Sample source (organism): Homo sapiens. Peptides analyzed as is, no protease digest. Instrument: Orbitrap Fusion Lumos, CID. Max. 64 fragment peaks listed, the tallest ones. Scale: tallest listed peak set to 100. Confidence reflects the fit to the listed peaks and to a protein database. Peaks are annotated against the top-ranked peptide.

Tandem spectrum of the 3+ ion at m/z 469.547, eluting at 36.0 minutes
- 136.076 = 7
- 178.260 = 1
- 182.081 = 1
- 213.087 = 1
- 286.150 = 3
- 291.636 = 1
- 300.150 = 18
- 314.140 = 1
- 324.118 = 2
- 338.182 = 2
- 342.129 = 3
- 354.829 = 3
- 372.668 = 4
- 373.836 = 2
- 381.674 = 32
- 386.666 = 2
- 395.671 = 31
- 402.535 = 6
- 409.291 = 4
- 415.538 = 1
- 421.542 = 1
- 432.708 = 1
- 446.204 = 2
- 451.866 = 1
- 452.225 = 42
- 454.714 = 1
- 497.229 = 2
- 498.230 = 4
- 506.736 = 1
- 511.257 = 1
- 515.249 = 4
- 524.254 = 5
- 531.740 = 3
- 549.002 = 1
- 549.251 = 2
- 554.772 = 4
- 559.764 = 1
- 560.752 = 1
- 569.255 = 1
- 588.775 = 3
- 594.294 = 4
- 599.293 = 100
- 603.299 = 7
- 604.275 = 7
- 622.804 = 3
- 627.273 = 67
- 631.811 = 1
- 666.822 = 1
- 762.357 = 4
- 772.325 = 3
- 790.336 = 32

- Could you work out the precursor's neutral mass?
  Neutral mass = 3 × (m/z − 1.00728) = 1405.619 Da.

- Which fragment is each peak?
  599.29 y4+ | 627.27 b5-H2O+ | 452.23 y3+ | 790.34 b6-H2O+ | 395.67 b6-H2O++ | 300.15 y4++ | 136.08 imm. Y | 604.28 b9-H2O++ | 524.25 y7++ | 515.25 y7-H2O++ | 762.36 y5+ | 498.23 b4-H2O+ | 286.15 internal-ER | 342.13 b3-H2O+ | 588.78 y8++ | 338.18 y2+ | 446.20 y6++ | 314.14 b5-H2O++ | 182.08 y1+ | 213.09 b2-H2O+ | 291.64 y4-NH3++

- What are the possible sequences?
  {"ETEREYFNRY": "99%"}

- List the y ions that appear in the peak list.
  y1, y2, y3, y4, y5, y6, y7 and y8.

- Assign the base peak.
  m/z 599.293 is identified as y4+, representing the last 4 residues (FNRY), charge 1+.